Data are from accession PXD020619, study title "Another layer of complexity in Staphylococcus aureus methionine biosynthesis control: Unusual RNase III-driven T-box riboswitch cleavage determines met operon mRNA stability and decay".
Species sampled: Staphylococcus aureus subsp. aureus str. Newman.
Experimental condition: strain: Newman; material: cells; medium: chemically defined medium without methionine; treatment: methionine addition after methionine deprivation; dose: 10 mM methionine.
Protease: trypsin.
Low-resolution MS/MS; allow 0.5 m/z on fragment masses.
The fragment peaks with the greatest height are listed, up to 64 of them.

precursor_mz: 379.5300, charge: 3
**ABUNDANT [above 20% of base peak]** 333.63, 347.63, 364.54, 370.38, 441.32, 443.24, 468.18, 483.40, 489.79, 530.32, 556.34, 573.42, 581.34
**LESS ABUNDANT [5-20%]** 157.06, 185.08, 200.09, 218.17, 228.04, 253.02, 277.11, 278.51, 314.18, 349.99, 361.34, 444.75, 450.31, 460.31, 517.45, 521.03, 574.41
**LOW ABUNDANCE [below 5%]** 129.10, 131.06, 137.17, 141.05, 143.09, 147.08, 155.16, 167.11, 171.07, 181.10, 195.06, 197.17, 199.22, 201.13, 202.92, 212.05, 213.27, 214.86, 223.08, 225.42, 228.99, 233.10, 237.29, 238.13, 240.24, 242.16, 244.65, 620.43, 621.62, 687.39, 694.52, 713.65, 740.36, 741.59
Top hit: AHLQMLEER(+10.01) 0.95
Modifications: a heavy SILAC label on R9; From protein: Threonine--tRNA ligase (thrS, A6QHL6); Protein's organism: Staphylococcus aureus; Neutral mass: 1135.568 Da
Labelled peaks:
* 185.08 = y1
* 314.18 = y2
* 443.24 = y3
* 556.34 = y4
* 687.39 = y5
* 450.31 = b4
* 581.34 = b5
* 694.52 = b6
* 347.63 = b6²⁺
* 167.11 = y1-H2O